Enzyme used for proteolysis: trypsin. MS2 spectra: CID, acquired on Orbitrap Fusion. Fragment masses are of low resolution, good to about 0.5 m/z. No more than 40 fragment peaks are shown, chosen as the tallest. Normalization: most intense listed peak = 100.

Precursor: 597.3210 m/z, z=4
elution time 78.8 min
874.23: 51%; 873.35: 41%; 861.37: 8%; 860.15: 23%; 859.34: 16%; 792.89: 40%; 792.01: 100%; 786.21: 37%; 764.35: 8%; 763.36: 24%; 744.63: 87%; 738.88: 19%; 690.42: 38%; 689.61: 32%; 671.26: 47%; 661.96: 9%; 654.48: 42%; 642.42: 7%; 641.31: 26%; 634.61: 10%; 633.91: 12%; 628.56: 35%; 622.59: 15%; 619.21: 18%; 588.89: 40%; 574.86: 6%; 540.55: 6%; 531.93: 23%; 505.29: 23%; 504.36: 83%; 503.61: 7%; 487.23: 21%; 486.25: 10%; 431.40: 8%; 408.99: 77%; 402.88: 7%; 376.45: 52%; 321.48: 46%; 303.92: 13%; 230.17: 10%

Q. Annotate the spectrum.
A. 321.48 is y3++ | 376.45 is y1 | 402.88 is y4++ | 408.99 is b3++ | 431.40 is y5++ | 486.25 is y2-H2O | 487.23 is y2-NH3 | 504.36 is y2 | 505.29 is y2 iso1 | 540.55 is y7++ | 588.89 is b6++ | 628.56 is b12+++ | 641.31 is y3 | 642.42 is y3 iso1 | 654.48 is b7++ | 671.26 is b13+++ | 763.36 is b9++ | 786.21 is y11++ | 792.01 is b10++ | 873.35 is b11++

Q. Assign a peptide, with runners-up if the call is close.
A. [+229.1629]-K[+229.1629]NDC[+57.0215]SLMAFGYHQK[+229.1629] [99%]

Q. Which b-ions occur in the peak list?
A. b3, b6, b7, b9, b10, b11, b12 and b13.